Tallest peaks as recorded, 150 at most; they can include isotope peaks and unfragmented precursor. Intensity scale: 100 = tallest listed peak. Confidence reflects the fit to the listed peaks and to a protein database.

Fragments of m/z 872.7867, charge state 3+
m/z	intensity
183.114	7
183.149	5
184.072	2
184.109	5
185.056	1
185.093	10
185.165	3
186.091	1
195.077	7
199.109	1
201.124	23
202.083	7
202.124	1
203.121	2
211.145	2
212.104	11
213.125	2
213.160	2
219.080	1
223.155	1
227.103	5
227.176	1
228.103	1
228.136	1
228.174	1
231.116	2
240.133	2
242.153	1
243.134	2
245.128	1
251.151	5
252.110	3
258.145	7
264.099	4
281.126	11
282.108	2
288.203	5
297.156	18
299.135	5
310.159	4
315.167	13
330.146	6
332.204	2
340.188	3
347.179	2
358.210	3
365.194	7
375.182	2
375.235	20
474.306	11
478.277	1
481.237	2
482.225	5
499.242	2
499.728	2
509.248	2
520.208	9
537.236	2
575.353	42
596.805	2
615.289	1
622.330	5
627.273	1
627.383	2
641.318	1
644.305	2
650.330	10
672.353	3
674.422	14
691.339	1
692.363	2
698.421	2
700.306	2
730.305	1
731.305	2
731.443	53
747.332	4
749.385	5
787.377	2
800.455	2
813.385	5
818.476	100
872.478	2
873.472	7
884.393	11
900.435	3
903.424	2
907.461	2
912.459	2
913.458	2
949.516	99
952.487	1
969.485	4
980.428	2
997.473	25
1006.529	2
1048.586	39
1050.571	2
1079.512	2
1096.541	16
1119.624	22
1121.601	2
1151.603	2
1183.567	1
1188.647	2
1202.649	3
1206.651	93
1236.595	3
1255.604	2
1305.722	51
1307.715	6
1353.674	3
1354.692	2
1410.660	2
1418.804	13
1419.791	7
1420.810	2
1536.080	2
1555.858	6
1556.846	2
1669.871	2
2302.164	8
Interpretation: LSNPSYGDLNHLVSAVMSGVTVSLR [0.99]
Molecular formula: C113H186N32O37S; Theoretical neutral mass: 2615.3377 Da; Mass error: +0.2 ppm; Matched intensity: 75%; Bond coverage: 16 of 24; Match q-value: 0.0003; Neutral mass: 2615.338 Da
Ion assignments:
y8: 818.476
y9: 949.516
y12: 1206.651
y7: 731.443
y13: 1305.722
y5: 575.353
y10: 1048.586
b2: 201.124
y11: 1119.624
y3: 375.235
b3-18: 297.156
y6: 674.422
y14: 1418.804
b3: 315.167
y4: 474.306
int(SNP-18): 281.126
int(NP): 212.104
int(PS): 185.093
int(PSYGD): 520.208
int(SN): 202.083
b2-18: 183.114
int(VSA): 258.145
int(LNH): 365.194
y15: 1555.858
y2: 288.203
int(SNP): 299.135
b5-17: 482.225
int(HL): 251.151
int(NP-28): 184.109
int(NH): 252.110
y3-17: 358.210
int(LV-28): 185.165
int(LV): 213.160
y22^2: 1151.603
int(VM-28): 203.121
y12-18: 1188.647
int(SN-18): 184.072
int(VSA-18): 240.133
b5-18: 481.237
int(VM): 231.116
b6-18: 644.305
int(MS): 219.080
int(LN): 228.136
int(HL-28): 223.155
int(LNHL): 478.277

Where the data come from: Derived from Sordaria macrospora. Recorded for this sample: material: mycelium, biotin affinity-enriched proteins; medium: Biomalt maize medium. Enzymatic digestion was performed using trypsin. MS/MS acquired on Q Exactive HF. Multiply charged fragments may be listed at their singly charged m/z, since the data were charge-deconvoluted.